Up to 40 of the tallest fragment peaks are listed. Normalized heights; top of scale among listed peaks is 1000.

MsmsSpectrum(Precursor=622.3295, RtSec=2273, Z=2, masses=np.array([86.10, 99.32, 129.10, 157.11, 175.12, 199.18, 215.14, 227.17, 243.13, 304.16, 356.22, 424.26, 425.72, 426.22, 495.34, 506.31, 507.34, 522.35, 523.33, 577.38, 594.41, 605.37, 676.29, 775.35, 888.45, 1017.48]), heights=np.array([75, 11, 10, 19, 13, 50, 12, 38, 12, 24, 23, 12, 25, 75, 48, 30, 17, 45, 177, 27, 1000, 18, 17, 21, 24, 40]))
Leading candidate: ILEIVEQDER
Match probability: 99%
Mods: none
Chemical formula: C53H90N14O20
Precursor mass error: -0.9 ppm
Explained intensity: 17%
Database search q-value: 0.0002
Source protein: Cleavage factor two protein 2 (CFT2, Q12102)
Organism: Saccharomyces cerevisiae
Observed mass: 1242.644 Da
Residues the ladder does not order: E6-D8
Fragment ions:
86.10	immonium L/I
157.11	y1-H2O
175.12	y1
199.18	a2
227.17	b2
304.16	y2
356.22	b3
676.29	y5
775.35	y6
1017.48	y8

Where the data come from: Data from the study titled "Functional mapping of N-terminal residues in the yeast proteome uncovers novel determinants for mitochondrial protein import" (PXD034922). The biological source of the sample is Saccharomyces cerevisiae. The sample: strain: BY4741; material: cells; genotype: ARD1-protein A tagged; treatment: bait Ard1p (NatA); extract: IgG affinity purification of translating ribosomes (sel-TRAP). Proteins were proteolysed with trypsin. How were the spectra acquired? On Q Exactive, using HCD.